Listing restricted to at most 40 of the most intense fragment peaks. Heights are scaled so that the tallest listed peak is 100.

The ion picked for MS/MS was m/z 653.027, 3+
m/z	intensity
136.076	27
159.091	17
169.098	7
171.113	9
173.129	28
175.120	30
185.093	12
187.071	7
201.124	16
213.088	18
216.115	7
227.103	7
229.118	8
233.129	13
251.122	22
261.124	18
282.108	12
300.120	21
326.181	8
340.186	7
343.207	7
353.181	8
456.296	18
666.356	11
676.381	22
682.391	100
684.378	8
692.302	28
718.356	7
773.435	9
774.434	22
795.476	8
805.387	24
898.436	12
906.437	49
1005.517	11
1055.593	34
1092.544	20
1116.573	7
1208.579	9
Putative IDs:
  TVTGSLETLPYLPELPAR: fairly confident, 90%
Modified residues: none; Chemical formula: C89H145N21O28; Share of listed intensity explained: 40%; Bonds covered: 7 of 17; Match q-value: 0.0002; Protein match: Cobalamin-independent synthase, Catalytic domain (SRIMR7_11765, A0ABY3YYZ6); Protein positions: 36-53; Taxon: Streptomyces rimosus
Assigned peaks: 136.08 Y immonium | 173.13 a2+ | 175.12 y1+ | 201.12 b2+ | 326.18 y3-NH3+ | 340.19 int LPE | 343.21 y3+ | 456.30 y4+ | 682.39 y6+ | 795.48 y7+ | 1055.59 y9+

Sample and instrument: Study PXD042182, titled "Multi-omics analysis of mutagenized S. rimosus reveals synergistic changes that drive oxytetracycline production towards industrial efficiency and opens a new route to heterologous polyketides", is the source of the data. Species sampled: Streptomyces rimosus subsp. rimosus. Conditions of this sample: material: cells. The sample was digested using trypsin. The experiment used Q Exactive HF as its mass spectrometer. Where isotope peaks gave a fragment's charge, it was converted to its singly charged m/z.